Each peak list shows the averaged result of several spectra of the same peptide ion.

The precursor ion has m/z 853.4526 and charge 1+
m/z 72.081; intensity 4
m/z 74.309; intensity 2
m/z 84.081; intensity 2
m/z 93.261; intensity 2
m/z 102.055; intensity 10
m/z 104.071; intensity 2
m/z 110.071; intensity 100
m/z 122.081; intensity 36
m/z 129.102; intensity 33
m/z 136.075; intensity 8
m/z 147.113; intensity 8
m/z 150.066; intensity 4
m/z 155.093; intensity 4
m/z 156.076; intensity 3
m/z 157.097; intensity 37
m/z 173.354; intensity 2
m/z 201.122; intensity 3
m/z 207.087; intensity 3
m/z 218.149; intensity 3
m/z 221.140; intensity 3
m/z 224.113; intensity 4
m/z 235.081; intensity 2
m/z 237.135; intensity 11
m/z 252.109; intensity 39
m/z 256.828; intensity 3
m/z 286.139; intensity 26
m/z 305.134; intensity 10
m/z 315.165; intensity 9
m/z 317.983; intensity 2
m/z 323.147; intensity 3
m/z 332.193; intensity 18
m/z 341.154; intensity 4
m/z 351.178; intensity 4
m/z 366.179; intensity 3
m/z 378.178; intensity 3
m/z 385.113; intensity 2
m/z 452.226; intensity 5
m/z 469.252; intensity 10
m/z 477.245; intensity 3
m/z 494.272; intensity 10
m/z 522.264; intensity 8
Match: GVEVHNAK [0.99]
Molecular formula: C36H60N12O12
Calculated mass: 852.4454 Da
Explained intensity: 75%
Fragment matches:
72.081 immonium V
84.081 immonium K-NH3
102.055 immonium E
110.071 immonium H
129.102 a2
147.113 y1
157.097 b2
218.149 y2
224.113 int HN-CO
237.135 int VH
252.109 int HN
286.139 b3
323.147 int HNA
332.193 y3
351.178 int VHN
366.179 int EVH
452.226 y4-NH3
469.252 y4
494.272 a5
522.264 b5

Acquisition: Dissociation method: HCD.